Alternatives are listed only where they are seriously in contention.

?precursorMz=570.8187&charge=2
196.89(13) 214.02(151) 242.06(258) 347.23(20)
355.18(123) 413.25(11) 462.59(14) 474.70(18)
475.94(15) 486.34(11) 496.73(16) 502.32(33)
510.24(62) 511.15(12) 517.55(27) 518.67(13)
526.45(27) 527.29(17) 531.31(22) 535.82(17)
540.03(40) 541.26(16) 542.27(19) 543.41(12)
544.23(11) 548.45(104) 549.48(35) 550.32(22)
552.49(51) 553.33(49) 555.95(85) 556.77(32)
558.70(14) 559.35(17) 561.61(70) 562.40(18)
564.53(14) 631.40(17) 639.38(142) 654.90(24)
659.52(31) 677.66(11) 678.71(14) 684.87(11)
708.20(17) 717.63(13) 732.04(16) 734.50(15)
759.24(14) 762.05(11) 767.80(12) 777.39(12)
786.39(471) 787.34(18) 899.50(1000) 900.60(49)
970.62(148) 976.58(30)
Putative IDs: {"(+57.02)-IALFEYTVK": "80%"}
Measured neutral mass: 1139.623 Da
Ion assignments:
214.02	a2
242.06	b2
355.18	b3
502.32	b4
510.24	y4
511.15	y4 iso1
639.38	y5
786.39	y6
787.34	y6 iso1
899.50	y7
900.60	y7 iso1
970.62	y8
976.58	b8-H2O

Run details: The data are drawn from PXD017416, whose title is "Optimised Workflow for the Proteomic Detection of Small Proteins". The sample derives from Bacillus subtilis subsp. subtilis str. 168. Sample conditions: strain: 168 trp+; material: cells; extract: Lys-C digest; method: LTQ Orbitrap Elite, CID. Fragmentation | CID. Expect fragment mass errors of up to 0.5 m/z.